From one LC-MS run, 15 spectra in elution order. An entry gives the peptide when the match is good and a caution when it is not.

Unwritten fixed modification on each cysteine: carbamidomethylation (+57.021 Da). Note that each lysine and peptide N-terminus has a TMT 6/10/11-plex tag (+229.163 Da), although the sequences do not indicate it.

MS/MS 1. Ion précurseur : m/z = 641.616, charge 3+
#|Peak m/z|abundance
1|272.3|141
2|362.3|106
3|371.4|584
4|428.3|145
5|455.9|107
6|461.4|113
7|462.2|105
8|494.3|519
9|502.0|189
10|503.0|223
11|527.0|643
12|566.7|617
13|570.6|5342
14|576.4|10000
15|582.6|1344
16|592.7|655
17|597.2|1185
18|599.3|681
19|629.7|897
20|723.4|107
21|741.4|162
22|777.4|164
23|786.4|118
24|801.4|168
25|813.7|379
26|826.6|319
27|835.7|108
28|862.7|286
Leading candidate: RNS[+79.9663]SSSSS[+79.9663]PSERPR
Estimated confidence: 5%
Runners-up: RNSS[+79.9663]SSSS[+79.9663]PSERPR 5%; RNSSS[+79.9663]SSS[+79.9663]PSERPR 5%; RNSSSS[+79.9663]SS[+79.9663]PSERPR 5%; anything else 80%
The doubt is over which residue is modified.
Measured neutral mass: 1921.826 Da
Fragment ions (first sequence):
ion	m/z
y10-H2O^2	576.4
b8-H2O^2	582.6
y6^2	371.4

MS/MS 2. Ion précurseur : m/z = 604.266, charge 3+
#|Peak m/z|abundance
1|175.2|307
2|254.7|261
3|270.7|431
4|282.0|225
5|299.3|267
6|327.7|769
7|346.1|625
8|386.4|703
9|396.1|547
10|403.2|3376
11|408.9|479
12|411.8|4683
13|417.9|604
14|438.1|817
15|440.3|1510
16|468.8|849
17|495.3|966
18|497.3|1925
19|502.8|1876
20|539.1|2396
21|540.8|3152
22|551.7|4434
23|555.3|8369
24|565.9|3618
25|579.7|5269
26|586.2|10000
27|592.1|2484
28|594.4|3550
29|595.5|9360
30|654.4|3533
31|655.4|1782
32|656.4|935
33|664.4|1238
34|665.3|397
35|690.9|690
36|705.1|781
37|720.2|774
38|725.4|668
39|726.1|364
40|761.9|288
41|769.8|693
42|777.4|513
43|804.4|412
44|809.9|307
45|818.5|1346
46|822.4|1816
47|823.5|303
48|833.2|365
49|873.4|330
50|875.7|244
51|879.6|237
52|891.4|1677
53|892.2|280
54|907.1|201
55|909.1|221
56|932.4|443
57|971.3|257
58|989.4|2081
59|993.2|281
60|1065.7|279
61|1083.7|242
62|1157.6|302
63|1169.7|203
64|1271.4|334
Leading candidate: SS[+79.9663]GGGYGGGPAGGHGGNR
Estimated confidence: 65%
Runners-up: S[+79.9663]SGGGYGGGPAGGHGGNR 30%
The doubt is over which residue is modified.
Species: Homo sapiens
Measured neutral mass: 1809.776 Da
Fragment ions (first sequence):
ion	m/z
b11^2	579.7
y9^2	411.8
y7	654.4
y4	403.2
b9	989.4
y12^2	497.3
y9	822.4
y7+i	655.4
b9-H3PO4	891.4
y10^2	440.3
b6 or b17^2	818.5
y16^2	664.4
y11^2	468.8
b14^2	705.1
y7^2	327.7
b17-H3PO4^2	769.8
y8	725.4
y3	346.1
b7-H3PO4	777.4
b8	932.4
y5^2	270.7
b13	1271.4
b17-H2O^2	809.9
y1	175.2
y9+i	823.5
b11	1157.6
b16^2	761.9
b9-H3PO4+i	892.2
y6^2	299.3
y10	879.6

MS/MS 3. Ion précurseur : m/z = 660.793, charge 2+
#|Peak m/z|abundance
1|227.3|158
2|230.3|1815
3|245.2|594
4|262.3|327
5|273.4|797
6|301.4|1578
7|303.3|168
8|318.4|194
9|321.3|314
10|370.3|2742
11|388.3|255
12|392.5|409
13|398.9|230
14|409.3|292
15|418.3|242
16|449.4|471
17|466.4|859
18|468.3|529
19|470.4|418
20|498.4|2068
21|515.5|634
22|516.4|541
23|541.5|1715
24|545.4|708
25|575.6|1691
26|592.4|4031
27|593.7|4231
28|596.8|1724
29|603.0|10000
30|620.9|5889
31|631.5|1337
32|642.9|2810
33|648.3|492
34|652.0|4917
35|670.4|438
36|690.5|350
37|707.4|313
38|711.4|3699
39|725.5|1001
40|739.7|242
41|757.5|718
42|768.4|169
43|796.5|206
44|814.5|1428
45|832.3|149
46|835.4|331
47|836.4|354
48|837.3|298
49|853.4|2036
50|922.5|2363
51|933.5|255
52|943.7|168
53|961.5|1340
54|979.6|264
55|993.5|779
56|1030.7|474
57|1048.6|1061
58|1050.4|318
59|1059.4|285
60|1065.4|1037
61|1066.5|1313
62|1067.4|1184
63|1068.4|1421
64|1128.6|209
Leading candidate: AS[+79.9663]QDGSGFSR
Estimated confidence: 95%
Runners-up: ASQDGS[+79.9663]GFSR 5%
The doubt is over which residue is modified.
Chemical formula: C48[13C]4H83N15[15N]O22P
Calculated monoisotopic mass: 1319.5710 Da
Species: Homo sapiens
Measured neutral mass: 1319.571 Da
Fragment ions (first sequence):
ion	m/z
precursor-H2O^2	652.0
b4	711.4
b2-H3PO4	370.3
y9-H3PO4	922.5
b3-H3PO4	498.4
y8	853.4
b1	301.4
b7-H3PO4	814.5
b8-H3PO4	961.5
b9-H3PO4	1048.6
y7	725.5
y4	466.4
a1	273.4
b6-H3PO4	757.5
y2-NH3	245.2
b2	468.3
y4-NH3	449.4
b5-H3PO4	670.4
y8-H2O	835.4
y2	262.3
y7-H2O	707.4
y3	409.3
b8	1059.4
b9-H2O	1128.6
b5	768.4

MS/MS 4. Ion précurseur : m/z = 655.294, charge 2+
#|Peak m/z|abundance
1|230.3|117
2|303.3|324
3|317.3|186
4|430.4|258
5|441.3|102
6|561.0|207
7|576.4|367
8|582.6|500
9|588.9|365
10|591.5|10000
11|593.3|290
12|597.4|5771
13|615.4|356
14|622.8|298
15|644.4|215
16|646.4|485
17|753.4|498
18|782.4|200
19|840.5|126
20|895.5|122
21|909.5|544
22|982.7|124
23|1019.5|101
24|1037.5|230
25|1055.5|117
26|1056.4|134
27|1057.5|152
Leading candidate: SIYCSS[+79.9663]QR
Estimated confidence: 85%
Runners-up: SIYCS[+79.9663]SQR 5%
The doubt is over which residue is modified.
Chemical formula: C48[13C]4H86N14[15N]O20PS
Calculated monoisotopic mass: 1308.5736 Da
Species: Homo sapiens
Measured neutral mass: 1308.573 Da
Fragment ions (first sequence):
ion	m/z
b6-H3PO4	909.5
b4	753.4
precursor-H2O^2	646.4
b3-NH3	576.4
y2	303.3
b3	593.3
b2	430.4
b7-H3PO4	1037.5
y6-H3PO4	782.4
b1	317.3
b5	840.5
y7-H3PO4	895.5

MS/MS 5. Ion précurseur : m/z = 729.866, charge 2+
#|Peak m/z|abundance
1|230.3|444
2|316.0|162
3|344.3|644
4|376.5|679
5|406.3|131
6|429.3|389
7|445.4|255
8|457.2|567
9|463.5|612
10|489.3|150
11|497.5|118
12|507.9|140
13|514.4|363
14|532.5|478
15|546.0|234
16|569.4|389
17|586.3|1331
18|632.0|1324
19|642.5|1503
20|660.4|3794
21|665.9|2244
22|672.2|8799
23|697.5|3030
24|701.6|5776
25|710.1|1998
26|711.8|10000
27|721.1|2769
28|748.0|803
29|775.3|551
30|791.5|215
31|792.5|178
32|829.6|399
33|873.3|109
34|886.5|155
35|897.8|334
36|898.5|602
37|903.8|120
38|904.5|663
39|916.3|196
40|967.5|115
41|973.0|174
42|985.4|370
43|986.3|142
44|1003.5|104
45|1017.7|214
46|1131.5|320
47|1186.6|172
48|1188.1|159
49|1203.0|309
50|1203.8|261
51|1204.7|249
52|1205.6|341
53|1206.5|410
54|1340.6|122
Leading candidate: NLEDQS[+79.9663]SK
Estimated confidence: 85%
Runners-up: NLEDQSS[+79.9663]K 15%
The doubt is over which residue is modified.
Chemical formula: C52[13C]8H102N13[15N]2O24P
Calculated monoisotopic mass: 1457.7169 Da
Species: Homo sapiens
Measured neutral mass: 1457.717 Da
Fragment ions (first sequence):
ion	m/z
b4	701.6
y4-H3PO4	660.4
precursor-H2O^2	721.1
b3	586.3
y1	376.5
y6-H3PO4	904.5
b1	344.3
y2	463.5
b6-H3PO4	898.5
y3-H3PO4	532.5
b5	829.6
b3-NH3	569.4
a2	429.3
y2-H2O	445.4
y7-H3PO4	1017.7

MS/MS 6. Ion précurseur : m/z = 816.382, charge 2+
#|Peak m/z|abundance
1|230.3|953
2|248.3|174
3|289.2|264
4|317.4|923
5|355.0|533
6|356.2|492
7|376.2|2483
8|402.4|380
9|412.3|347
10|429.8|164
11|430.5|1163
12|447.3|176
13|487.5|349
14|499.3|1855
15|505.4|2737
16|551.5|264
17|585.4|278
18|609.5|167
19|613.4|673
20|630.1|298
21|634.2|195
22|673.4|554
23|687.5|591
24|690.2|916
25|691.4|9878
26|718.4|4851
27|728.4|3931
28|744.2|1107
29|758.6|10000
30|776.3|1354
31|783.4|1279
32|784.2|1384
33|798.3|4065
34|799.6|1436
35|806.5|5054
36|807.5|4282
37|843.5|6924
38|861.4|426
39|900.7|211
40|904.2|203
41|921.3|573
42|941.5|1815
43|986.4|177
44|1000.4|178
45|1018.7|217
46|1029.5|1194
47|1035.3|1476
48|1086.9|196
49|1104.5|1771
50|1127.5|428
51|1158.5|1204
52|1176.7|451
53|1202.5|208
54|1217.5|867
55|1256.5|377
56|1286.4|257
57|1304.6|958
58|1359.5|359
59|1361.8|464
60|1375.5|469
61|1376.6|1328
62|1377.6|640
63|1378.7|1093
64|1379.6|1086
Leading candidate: SIS[+79.9663]NDDGEEK
Estimated confidence: 99%
Chemical formula: C58[13C]8H109N14[15N]2O29P
Calculated monoisotopic mass: 1630.7493 Da
Species: Homo sapiens
Measured neutral mass: 1630.749 Da
Fragment ions:
ion	m/z
y4	691.4
b6-H3PO4	843.5
y5	806.5
b5-H3PO4	728.4
y2	505.4
y1	376.2
b3-H3PO4	499.3
b6	941.5
y8-H3PO4	1104.5
y7	1035.3
b9-H3PO4	1158.5
b8-H3PO4	1029.5
b2	430.5
b1	317.4
y9-H3PO4	1217.5
b4-H3PO4	613.4
y6	921.3
y4-H2O	673.4
b8	1127.5
a2	402.4
b9	1256.5
y2-H2O	487.5
b2-H2O	412.3
a1	289.2
y8	1202.5

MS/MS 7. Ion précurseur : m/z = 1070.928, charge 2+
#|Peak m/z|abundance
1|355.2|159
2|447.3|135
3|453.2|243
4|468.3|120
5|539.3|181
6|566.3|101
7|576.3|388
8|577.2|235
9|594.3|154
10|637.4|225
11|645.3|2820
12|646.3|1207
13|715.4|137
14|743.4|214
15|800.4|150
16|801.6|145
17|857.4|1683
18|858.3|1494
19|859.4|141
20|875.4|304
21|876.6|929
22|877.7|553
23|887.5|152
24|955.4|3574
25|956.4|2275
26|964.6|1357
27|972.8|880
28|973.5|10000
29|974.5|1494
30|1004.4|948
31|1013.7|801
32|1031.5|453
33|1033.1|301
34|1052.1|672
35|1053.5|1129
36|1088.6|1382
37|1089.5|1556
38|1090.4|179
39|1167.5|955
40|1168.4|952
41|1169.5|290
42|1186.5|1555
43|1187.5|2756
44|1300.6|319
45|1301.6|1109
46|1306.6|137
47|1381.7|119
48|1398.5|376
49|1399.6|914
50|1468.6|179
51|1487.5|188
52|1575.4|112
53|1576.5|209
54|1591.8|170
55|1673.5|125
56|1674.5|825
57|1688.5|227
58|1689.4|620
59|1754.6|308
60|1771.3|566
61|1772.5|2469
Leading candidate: GCES[+79.9663]PDPDSSYALT[+79.9663]PR
Estimated confidence: 99%
Chemical formula: C80[13C]4H132N21[15N]O37P2S
Calculated monoisotopic mass: 2139.8424 Da
Species: Homo sapiens
Measured neutral mass: 2139.841 Da
Fragment ions:
ion	m/z
b6	955.4
b4-H3PO4	645.3
b6+i	956.4
b6-H3PO4	857.4
y9	1089.5
y10	1186.5
y8	974.5
y10-H3PO4	1088.6
b4-H3PO4+i	646.3
y11	1301.6
b8	1167.5
y8-H3PO4	876.6
y8-H3PO4+i	877.7
b3	576.3
y12	1398.5
y12-H3PO4	1300.6
y3	453.2
y5	637.4
b4	743.4
y5-H3PO4	539.3
y9+i	1090.4
y3-H3PO4	355.2
y7	887.5
y6	800.4
b2	447.3
y4-H3PO4	468.3
y4	566.3

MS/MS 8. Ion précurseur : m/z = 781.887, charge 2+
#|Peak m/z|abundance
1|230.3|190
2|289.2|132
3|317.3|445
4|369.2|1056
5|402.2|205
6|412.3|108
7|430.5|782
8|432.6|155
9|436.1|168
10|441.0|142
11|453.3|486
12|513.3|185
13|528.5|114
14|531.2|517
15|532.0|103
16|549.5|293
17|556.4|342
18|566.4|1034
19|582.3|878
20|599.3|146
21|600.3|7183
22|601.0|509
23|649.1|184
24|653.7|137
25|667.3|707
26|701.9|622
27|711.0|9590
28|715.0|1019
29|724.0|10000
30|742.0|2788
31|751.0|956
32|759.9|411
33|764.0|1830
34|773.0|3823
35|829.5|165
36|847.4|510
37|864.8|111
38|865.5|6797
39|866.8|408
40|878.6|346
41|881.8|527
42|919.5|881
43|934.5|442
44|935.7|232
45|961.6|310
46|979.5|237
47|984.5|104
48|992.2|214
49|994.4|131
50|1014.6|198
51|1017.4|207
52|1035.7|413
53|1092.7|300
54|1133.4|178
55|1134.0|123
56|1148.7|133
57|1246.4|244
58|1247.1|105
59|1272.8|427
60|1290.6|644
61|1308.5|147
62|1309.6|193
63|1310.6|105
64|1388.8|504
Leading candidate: SITS[+79.9663]PTTLYDR
Estimated confidence: 99%
Chemical formula: C62[13C]4H109N15[15N]O25P
Calculated monoisotopic mass: 1561.7592 Da
Species: Homo sapiens
Measured neutral mass: 1561.759 Da
Fragment ions:
ion	m/z
b4-H3PO4	600.3
y7	865.5
precursor-H2O^2	773.0
y4	566.4
b2	430.5
y5	667.3
y7-H2O	847.4
b10	1388.8
y3	453.3
b1	317.3
y8-H3PO4	934.5
b6-H2O	878.6
b8-H2O	1092.7
b7-H2O	979.5
y8-H3PO4+i	935.7
y10-H3PO4	1148.7
b2-H2O	412.3

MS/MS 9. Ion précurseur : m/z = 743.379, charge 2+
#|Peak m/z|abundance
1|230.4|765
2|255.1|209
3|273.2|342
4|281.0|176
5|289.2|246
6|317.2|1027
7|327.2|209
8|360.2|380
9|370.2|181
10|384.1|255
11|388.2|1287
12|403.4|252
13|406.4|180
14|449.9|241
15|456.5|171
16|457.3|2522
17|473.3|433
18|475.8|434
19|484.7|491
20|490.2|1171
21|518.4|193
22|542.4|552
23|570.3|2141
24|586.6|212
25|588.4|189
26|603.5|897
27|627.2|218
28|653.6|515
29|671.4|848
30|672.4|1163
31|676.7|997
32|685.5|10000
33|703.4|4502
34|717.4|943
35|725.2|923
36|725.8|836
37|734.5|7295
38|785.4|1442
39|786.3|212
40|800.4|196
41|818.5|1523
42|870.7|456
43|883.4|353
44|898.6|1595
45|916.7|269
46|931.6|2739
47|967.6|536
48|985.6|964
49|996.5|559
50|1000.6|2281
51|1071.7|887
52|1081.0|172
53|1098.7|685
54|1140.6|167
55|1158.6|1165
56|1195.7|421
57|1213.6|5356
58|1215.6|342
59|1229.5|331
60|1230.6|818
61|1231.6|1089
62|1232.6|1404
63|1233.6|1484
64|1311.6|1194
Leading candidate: SAS[+79.9663]ITNLSLDR
Estimated confidence: 98%
Chemical formula: C56[13C]4H106N16[15N]O24P
Calculated monoisotopic mass: 1484.7439 Da
Species: Homo sapiens
Measured neutral mass: 1484.743 Da
Fragment ions:
ion	m/z
precursor-H2O^2	734.5
b10-H3PO4	1213.6
y8	931.6
b3-H3PO4	457.3
y9-H3PO4	1000.6
b4-H3PO4	570.3
b7-H3PO4	898.6
y7	818.5
b6-H3PO4	785.4
b2	388.2
b10	1311.6
y4	490.2
b1	317.2
b8-H3PO4	985.6
y6	717.4
y5	603.5
y10-H3PO4	1071.7
b5-H3PO4	671.4
b9-H3PO4	1098.7
b7	996.5
y4-NH3	473.3
a2	360.2
b6	883.4
y2-NH3	273.2
y3	403.4
a1	289.2
b6-H3PO4+i	786.3
y7-H2O	800.4
b2-H2O	370.2

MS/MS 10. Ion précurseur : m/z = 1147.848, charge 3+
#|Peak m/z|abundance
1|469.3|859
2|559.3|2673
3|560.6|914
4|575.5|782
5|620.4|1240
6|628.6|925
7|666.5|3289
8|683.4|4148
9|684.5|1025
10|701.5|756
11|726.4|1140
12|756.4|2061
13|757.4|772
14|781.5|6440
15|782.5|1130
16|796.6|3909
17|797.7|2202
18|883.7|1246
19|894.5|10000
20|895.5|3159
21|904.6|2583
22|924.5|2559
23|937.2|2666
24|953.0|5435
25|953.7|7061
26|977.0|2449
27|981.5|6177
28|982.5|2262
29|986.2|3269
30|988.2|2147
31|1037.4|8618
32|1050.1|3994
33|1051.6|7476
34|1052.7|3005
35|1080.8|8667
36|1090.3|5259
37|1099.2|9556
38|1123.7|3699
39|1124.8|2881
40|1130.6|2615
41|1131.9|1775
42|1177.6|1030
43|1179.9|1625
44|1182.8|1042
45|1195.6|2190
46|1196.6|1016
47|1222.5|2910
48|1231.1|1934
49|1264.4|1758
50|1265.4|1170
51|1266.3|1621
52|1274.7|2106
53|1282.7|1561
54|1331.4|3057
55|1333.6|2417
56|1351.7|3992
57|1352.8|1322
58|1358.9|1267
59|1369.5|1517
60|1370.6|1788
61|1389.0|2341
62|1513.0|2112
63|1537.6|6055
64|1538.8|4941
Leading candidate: AS[+79.9663]VVDPSTESSPAPQEGSEQPASPAS[+79.9663]PLSSR
Estimated confidence: 85%
Runners-up: anything else 15%
Chemical formula: C134[13C]4H224N37[15N]O60P2
Calculated monoisotopic mass: 3440.5225 Da
Species: Homo sapiens
Measured neutral mass: 3440.522 Da
Fragment ions:
ion	m/z
y8	894.5
y21^2	1080.8
y20^2	1037.4
y11-H3PO4	1051.6
b5	781.5
y9	981.5
b13	1537.6
y18^2	953.0
b13+i	1538.8
b5-H3PO4	683.4
b11-H2O	1351.7
y8-H3PO4	796.6
b4	666.5
y8+i	895.5
y26^2	1331.4
y5	559.3
y17^2	904.6
y27^2	1389.0
y9+i	982.5
y8-H3PO4+i	797.7
b9 or b21^2	1195.6
y20-H3PO4^2 or y19^2	988.2
b22^2	1231.1
b10 or y25^2	1282.7
b11	1369.5
b11-H2O+i	1352.8
b25^2	1358.9
y9-H3PO4	883.7
y6	726.4
b5+i	782.5
b9-H2O	1177.6
b5-H3PO4+i	684.5
b3-H3PO4	469.3
y11^2	575.5

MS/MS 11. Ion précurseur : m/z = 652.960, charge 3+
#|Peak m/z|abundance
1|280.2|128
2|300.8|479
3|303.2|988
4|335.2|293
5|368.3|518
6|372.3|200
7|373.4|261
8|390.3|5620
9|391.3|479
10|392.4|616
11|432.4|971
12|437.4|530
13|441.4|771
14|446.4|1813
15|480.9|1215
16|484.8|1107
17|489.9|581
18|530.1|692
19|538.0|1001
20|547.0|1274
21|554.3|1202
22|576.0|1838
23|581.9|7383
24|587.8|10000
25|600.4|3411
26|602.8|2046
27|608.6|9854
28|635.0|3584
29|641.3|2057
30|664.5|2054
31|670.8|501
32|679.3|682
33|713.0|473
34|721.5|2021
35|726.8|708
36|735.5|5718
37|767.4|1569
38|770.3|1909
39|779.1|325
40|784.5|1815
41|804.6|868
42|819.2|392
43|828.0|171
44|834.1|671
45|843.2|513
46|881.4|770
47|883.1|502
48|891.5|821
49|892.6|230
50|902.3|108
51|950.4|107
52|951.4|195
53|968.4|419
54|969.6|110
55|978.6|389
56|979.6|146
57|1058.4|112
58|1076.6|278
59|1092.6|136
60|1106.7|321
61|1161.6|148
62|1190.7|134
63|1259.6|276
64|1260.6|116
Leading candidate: SFSLAS[+79.9663]SSNS[+79.9663]PISQR
Estimated confidence: 75%
Runners-up: SFSLASS[+79.9663]SNS[+79.9663]PISQR 20%
The doubt is over which residue is modified.
Species: Homo sapiens
Measured neutral mass: 1955.858 Da
Fragment ions (first sequence):
ion	m/z
b5	735.5
y3	390.3
y5	600.4
b4	664.5
y10-H2O^2	602.8
b12^2	784.5
b7-H3PO4^2	446.4
y6	767.4
b9-H3PO4^2	547.0
y8^2	484.8
y2	303.2
y7-H2O^2	432.4
b6-H3PO4	804.6
b7-H3PO4	891.5
y7^2	441.4
y7	881.4
y7-H3PO4^2	392.4
b8-H3PO4^2	489.9
b14-H3PO4^2	843.2
b14-H2O^2	883.1
y5^2	300.8
y3+i	391.3
y8	968.4
b8-H3PO4	978.6
b13-H3PO4^2	779.1
y6-H3PO4^2	335.2
b8	1076.6
b10-H3PO4	1259.6
b7-H3PO4+i	892.6
y3-H2O	372.3
b8-H3PO4+i	979.6
b9-H3PO4	1092.6
b9	1190.7
b10-H3PO4+i	1260.6
y8+i	969.6

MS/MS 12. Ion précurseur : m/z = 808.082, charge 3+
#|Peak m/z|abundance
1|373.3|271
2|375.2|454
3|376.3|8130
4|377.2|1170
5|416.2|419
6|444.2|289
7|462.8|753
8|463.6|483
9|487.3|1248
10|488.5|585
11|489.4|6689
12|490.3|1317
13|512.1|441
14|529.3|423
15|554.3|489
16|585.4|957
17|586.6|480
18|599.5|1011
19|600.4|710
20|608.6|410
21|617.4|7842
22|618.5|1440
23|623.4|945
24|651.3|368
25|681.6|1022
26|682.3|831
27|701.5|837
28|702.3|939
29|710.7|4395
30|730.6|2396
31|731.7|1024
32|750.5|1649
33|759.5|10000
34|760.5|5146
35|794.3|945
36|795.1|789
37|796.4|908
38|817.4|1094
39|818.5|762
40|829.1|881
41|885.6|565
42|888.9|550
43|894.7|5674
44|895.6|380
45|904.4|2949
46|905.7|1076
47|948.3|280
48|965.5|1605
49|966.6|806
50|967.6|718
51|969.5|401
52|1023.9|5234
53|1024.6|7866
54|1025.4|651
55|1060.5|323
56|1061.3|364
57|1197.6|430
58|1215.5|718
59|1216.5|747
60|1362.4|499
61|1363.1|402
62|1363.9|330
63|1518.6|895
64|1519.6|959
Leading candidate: SS[+79.9663]TPPGESYFGVSSLQLK
Estimated confidence: 45%
Runners-up: SST[+79.9663]PPGESYFGVSSLQLK 30%; S[+79.9663]STPPGESYFGVSSLQLK 10%; SSTPPGESY[+79.9663]FGVSSLQLK 5%
The doubt is over which residue is modified.
Species: Homo sapiens
Measured neutral mass: 2421.224 Da
Fragment ions (first sequence):
ion	m/z
b12^2	759.5
y1	376.3
y3	617.4
y2	489.4
b15-H2O^2	894.7
b17^2	1023.9
b11^2 or b12-H3PO4^2	710.7
y4	730.6
b7	965.5
y3+i	618.5
y2+i	490.3
b3-H3PO4	487.3
y1+i	377.2
y4+i	731.7
b9-H2O^2 or y3-H2O	599.5
b12+i	1519.6
b3	585.4
y12^2 or b13-H2O^2	794.3
b12	1518.6
b11-H2O^2	701.5
b4	682.3
b7+i	966.6
b9	1215.5
b9-H2O	1197.6

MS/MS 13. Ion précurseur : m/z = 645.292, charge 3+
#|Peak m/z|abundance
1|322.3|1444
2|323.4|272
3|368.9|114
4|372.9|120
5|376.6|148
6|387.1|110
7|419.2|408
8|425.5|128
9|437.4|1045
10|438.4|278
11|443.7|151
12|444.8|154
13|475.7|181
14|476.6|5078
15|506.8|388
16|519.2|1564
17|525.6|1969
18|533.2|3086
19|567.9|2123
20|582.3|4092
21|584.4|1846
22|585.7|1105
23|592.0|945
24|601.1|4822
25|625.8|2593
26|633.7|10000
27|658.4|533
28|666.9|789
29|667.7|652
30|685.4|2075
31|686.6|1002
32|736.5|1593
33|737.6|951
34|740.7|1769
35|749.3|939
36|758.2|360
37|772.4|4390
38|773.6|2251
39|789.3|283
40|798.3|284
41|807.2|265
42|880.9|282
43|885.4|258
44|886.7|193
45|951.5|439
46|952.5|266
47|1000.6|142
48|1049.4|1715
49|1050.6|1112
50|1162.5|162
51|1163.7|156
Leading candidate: YLGGS[+79.9663]M[+15.9949]DLSTFDFR
Estimated confidence: 98%
Chemical formula: C80[13C]4H126N18[15N]O29PS
Calculated monoisotopic mass: 1932.8532 Da
Species: Homo sapiens
Measured neutral mass: 1932.854 Da
Fragment ions:
ion	m/z
b7-H3PO4^2	476.6
y6	772.4
b8-H3PO4^2	533.2
b9^2	625.8
y6+i	773.6
y5	685.4
b7^2	525.6
y4	584.4
b11-H2O^2	740.7
y2	322.3
y3	437.4
b11^2	749.3
b10-H2O^2	666.9
b7-H3PO4	951.5
b12-H3PO4^2	758.2
y3+i	438.4
b7-H3PO4+i	952.5
y7	885.4
y8	1000.6

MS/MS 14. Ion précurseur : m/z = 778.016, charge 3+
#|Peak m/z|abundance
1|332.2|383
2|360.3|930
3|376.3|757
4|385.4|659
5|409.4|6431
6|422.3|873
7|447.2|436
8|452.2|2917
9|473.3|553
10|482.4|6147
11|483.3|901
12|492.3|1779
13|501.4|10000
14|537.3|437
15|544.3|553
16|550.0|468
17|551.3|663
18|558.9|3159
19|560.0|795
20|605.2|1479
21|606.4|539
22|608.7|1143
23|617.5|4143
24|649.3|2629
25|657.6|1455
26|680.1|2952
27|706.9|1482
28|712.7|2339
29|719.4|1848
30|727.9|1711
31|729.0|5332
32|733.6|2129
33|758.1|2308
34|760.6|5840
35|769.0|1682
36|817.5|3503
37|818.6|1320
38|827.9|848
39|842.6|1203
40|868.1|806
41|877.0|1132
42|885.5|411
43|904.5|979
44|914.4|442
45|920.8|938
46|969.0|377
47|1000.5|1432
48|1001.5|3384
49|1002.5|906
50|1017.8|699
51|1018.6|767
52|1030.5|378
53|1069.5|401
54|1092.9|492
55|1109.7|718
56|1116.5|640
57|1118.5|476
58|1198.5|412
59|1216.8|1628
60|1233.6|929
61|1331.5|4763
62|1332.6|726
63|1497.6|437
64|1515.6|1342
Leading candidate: DLFS[+79.9663]LDSEDPSPAS[+79.9663]PPLR
Estimated confidence: 95%
Runners-up: DLFSLDS[+79.9663]EDPSPAS[+79.9663]PPLR 5%
The doubt is over which residue is modified.
Chemical formula: C93[13C]4H153N22[15N]O39P2
Calculated monoisotopic mass: 2331.0276 Da
Species: Homo sapiens
Measured neutral mass: 2331.026 Da
Fragment ions (first sequence):
ion	m/z
y9^2	501.4
y7^2	409.4
y4	482.4
b9	1331.5
b9-H3PO4^2	617.5
y7	817.5
y9	1001.5
y10^2	558.9
y5	649.3
b12-H3PO4^2	758.1
y7-H3PO4	719.4
y9-H2O^2	492.3
b8	1216.8
b3	605.2
b6	1000.5
b11	1515.6
y7+i	818.6
b13^2	842.6
b14-H3PO4^2	877.0
y8	904.5
y7-H3PO4^2	360.3
b9-H3PO4	1233.6
y9+i	1002.5
y4+i	483.3
y10-H3PO4	1018.6
y5-H3PO4	551.3
y3	385.4
y10	1116.5
b3+i	606.4
b8-H3PO4	1118.5
b11-H2O	1497.6
b8-H2O	1198.5
b5	885.5
b7-H2O	1069.5
b17-H3PO4^2	1030.5

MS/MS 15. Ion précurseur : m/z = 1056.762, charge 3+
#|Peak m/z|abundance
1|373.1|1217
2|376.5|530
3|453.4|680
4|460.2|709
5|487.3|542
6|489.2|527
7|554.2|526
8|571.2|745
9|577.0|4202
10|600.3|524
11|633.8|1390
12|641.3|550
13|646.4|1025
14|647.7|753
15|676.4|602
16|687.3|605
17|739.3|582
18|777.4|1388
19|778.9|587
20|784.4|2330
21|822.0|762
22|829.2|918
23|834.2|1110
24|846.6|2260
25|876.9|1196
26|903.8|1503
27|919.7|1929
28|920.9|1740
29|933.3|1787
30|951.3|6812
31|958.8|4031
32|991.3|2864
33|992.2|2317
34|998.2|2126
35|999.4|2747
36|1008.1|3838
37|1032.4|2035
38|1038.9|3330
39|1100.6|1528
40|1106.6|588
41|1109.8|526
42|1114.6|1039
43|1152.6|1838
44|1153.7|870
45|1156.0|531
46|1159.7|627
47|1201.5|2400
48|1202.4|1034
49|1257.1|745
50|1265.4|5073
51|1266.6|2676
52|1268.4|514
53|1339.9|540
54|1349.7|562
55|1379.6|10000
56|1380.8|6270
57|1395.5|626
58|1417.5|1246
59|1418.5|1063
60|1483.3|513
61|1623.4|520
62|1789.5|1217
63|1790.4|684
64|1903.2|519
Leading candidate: DDGEMGGNFLNPFQSESYS[+79.9663]PSM[+15.9949]TM[+15.9949]SV
Estimated confidence: 95%
Chemical formula: C127[13C]4H196N30[15N]O52PS3
Calculated monoisotopic mass: 3167.2650 Da
Species: Homo sapiens
Measured neutral mass: 3167.264 Da
Fragment ions:
ion	m/z
b11	1379.6
y8	951.3
b11+i	1380.8
b10	1265.4
b9^2	577.0
b10+i	1266.6
y10	1201.5
y7	784.4
b9	1152.6
y8-H2O	933.3
b18-H2O^2	1100.6
b5	777.4
y12	1417.5
y12+i	1418.5
y9	1114.6
y10+i	1202.4
b4	646.4
b9+i	1153.7
b2	460.2
y4	453.4
y6	687.3
b22-H2O^2	1349.7
a3	489.2
b18^2	1109.8
y5	600.3

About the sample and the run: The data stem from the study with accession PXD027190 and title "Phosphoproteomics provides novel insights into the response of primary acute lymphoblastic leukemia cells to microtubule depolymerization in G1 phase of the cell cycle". The sample analysed here came from Homo sapiens. Sample conditions: strain: ALL-5 primary acute lymphoblastic leukemia cells; material: cells (G1 phase, elutriated); health: acute lymphoblastic leukemia; medium: Iscove's Modified Dulbecco's Medium with supplements; extract: phosphopeptide enriched (TiO2 and Fe-NTA). Protein digestion was performed with trypsin. Note that the instrument was Orbitrap Fusion Lumos. Low-resolution MS/MS; allow 0.5 m/z on fragment masses.